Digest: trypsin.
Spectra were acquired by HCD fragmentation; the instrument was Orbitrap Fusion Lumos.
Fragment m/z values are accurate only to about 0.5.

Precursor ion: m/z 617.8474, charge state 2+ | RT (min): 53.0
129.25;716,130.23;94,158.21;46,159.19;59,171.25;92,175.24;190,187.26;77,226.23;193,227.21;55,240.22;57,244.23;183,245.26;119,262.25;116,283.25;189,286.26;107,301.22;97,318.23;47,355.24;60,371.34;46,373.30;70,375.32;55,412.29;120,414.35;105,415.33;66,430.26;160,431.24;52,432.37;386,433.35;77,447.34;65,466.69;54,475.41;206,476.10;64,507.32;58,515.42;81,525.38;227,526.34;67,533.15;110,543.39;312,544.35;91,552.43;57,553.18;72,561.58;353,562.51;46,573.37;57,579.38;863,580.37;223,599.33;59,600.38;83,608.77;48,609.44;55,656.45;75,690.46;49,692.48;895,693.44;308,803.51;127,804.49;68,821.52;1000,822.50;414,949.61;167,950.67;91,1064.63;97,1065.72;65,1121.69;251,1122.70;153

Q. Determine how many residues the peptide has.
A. Peptide length = 10 residues.

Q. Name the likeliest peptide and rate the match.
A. RFKELEGISR, fairly confident

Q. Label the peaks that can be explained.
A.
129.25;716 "a1",130.23;94 "none",158.21;46 "y1-NH3",159.19;59 "none",171.25;92 "none",175.24;190 "y1",187.26;77 "none",226.23;193 "none",227.21;55 "none",240.22;57 "none",244.23;183 "y2-H2O",245.26;119 "none",262.25;116 "y2",283.25;189 "none",286.26;107 "b2-H2O",301.22;97 "none",318.23;47 "none",355.24;60 "none",371.34;46 "none",373.30;70 "none",375.32;55 "y3",412.29;120 "none",414.35;105 "b3-H2O or y4-H2O",415.33;66 "none",430.26;160 "none",431.24;52 "none",432.37;386 "y4 or b3",433.35;77 "none",447.34;65 "none",466.69;54 "none",475.41;206 "none",476.10;64 "none",507.32;58 "none",515.42;81 "none",525.38;227 "none",526.34;67 "none",533.15;110 "none",543.39;312 "b4-H2O",544.35;91 "none",552.43;57 "none",553.18;72 "none",561.58;353 "y5 or b4",562.51;46 "none",573.37;57 "none",579.38;863 "none",580.37;223 "none",599.33;59 "none",600.38;83 "none",608.77;48 "none",609.44;55 "none",656.45;75 "none",690.46;49 "none",692.48;895 "none",693.44;308 "none",803.51;127 "y7 or b6",804.49;68 "none",821.52;1000 "none",822.50;414 "none",949.61;167 "none",950.67;91 "none",1064.63;97 "none",1065.72;65 "none",1121.69;251 "none",1122.70;153 "none"

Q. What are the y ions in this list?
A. y1, y2 and y3.

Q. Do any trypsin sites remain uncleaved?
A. The chain stayed uncut after R1 and K3, which makes 2.

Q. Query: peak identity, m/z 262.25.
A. mz=262.25; ion=y2; description=the last 2 residues (SR), charge 1+

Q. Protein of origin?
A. Uncharacterized protein (Tb09.211.4390, Q38D72), residues 346 to 355.